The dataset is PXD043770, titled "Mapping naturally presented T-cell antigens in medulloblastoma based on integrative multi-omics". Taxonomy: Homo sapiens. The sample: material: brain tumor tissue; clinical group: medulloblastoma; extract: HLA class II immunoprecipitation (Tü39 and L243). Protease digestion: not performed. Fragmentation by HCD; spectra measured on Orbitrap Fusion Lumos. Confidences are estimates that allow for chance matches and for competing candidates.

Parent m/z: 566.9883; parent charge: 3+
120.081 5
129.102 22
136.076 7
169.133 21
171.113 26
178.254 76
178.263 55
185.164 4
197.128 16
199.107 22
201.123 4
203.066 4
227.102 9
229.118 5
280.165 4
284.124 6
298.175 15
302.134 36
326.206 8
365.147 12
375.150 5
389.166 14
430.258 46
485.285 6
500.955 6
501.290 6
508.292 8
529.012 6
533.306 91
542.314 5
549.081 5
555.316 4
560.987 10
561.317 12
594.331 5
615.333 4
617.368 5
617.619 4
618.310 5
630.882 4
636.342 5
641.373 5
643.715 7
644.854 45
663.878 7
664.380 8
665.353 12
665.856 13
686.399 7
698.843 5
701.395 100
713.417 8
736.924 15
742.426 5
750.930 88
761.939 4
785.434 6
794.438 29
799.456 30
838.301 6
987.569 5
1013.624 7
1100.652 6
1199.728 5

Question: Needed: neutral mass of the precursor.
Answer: 1697.943 Da, where the mass equals 3 times (m/z − 1.00728).

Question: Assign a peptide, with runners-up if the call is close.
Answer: TPVITWRKVTKSPEG
Probability correct: 99%

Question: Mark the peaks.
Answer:
ion	m/z
internal-PV-CO	169.133
a2	171.113
internal-PV	197.128
b2	199.107
internal-VT	201.123
internal-PE	227.102
b3-H2O	280.165
y3-H2O	284.124
b3	298.175
y3	302.134
y4	389.166
y13^3	500.955
y9^2	501.290
y14^3	533.306
p-H2O^3	560.987
p-NH3^3	561.317
y10^2	594.331
y6	618.310
y11-NH3^2	636.342
y11^2	644.854
y12^2	701.395
y13^2	750.930
y14^2	799.456